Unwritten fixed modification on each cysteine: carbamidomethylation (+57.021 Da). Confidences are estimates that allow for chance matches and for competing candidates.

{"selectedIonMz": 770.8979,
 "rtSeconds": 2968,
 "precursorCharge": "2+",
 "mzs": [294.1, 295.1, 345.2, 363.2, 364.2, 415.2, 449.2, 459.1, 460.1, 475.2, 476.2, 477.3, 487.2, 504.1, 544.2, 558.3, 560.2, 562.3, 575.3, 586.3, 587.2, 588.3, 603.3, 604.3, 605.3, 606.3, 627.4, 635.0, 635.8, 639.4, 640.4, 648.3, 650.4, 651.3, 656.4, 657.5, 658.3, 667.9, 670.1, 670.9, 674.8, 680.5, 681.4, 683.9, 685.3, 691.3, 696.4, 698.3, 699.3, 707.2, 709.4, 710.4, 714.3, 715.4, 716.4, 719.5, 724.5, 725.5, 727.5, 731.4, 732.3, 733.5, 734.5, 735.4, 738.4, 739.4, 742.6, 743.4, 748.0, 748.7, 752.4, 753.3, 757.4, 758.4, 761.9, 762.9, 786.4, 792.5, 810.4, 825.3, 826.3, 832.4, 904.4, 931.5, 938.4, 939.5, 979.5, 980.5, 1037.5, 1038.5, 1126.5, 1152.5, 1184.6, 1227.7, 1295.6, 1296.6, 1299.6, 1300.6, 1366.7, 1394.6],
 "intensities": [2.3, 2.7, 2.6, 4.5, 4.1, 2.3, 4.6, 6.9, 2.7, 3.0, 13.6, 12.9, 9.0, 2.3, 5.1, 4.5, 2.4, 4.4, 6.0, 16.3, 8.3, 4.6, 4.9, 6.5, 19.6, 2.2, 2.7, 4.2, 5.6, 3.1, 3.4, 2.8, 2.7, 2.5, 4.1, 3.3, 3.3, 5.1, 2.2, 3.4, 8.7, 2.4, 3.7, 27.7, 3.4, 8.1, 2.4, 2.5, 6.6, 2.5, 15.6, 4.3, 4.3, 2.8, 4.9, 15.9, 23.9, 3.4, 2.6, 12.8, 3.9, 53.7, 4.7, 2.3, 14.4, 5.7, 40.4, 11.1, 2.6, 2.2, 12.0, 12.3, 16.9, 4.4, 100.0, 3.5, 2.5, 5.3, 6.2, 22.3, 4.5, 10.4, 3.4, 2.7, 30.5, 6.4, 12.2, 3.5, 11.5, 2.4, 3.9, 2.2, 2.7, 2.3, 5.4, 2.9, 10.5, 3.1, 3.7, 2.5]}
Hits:
#1 QIDFVLSYVDDVK (prob. 0.99)
Bonds covered: 7 of 12
Ions assigned: y4-NH3 459.1 | y4-NH3 M+1 460.1 | y4 or a4 476.2 | b4-NH3 487.2 | y5-NH3 558.3 | b5-NH3 586.3 | b5-NH3 M+1 587.2 | b5 603.3 | b6-NH3 699.3 | b6 716.4 | y6 738.4 | y6 M+1 739.4 | p-H2O++ 761.9 | b7-NH3 786.4 | y7 825.3 | y7 M+1 826.3 | y8 938.4 | y8 M+1 939.5 | y9 1037.5 | y9 M+1 1038.5 | a10 1152.5 | y10 1184.6 | b11 1295.6 | b11 M+1 1296.6 | y11 1299.6 | y11 M+1 1300.6

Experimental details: Recorded for this sample: run type: standard; material: synthetic tryptic peptide pool. MS2 spectra: CID, acquired on Orbitrap Fusion ETD. Fragment m/z values are accurate only to about 0.5. Sample: chemically synthesised peptides.